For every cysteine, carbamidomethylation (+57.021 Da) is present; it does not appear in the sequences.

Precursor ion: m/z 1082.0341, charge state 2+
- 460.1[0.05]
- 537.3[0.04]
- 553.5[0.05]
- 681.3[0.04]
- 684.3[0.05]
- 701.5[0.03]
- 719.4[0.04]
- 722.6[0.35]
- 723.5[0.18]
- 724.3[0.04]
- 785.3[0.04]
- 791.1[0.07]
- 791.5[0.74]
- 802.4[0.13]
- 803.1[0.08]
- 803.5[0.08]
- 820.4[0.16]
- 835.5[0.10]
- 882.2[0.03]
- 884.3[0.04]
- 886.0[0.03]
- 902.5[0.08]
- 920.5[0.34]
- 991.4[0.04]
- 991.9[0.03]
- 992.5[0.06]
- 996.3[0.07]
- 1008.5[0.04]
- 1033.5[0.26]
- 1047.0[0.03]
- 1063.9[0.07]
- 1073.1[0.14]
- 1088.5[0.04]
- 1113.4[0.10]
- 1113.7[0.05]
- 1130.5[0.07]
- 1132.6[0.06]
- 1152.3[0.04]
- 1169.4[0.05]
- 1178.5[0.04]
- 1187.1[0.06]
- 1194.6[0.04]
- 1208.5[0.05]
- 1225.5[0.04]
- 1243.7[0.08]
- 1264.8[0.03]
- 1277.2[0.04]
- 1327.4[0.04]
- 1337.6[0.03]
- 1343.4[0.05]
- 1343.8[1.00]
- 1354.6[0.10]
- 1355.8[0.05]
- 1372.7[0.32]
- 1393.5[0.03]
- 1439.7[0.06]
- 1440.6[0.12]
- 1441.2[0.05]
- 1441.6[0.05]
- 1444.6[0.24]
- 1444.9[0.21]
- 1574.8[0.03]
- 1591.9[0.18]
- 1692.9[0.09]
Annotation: 791.5 (y7), 920.5 (y8 +E), 1033.5 (y9 +I), 1132.6 (y10 +V), 1343.8 (y12 +PN), 1444.9 (y13 +T), 722.6 (y13²⁺), 1591.9 (y14 +F), 1692.9 (y15 +T), 719.4 (b6), 820.4 (b7 +T), 1130.5 (b10 +PNV), 1243.7 (b11 +I), 1372.7 (b12 +E), 1574.8 (y14-NH3), 802.4 (b7-H2O), 1113.4 (b10-NH3), 1225.5 (b11-H2O), 1354.6 (b12-H2O), 1073.1 (parent-H2O²⁺)
Top candidate: QNVETFTPNVIEPSFGIDR
Match confidence: 99%
Mods: none
Molecular formula: C96H147N25O32
Mass error: -5.0 ppm
Bonds covered: 8 of 18
Protein match: glycine--tRNA ligase (AB1Y20_018884, A0AB34JPR1)
Position in protein: 462-480
Precursor neutral mass: 2162.054 Da

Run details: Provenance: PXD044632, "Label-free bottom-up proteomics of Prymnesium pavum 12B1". organism=Prymnesium parvum. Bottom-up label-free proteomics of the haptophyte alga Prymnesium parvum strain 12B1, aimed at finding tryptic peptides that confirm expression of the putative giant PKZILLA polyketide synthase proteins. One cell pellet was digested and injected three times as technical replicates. The sample: strain: 12B1; material: lyophilized cell pellet; extract: tryptic peptides (urea/SDS lysate). Proteolytic enzyme: trypsin. These are CID spectra acquired on Orbitrap Fusion. Low-resolution MS/MS; allow 0.5 m/z on fragment masses.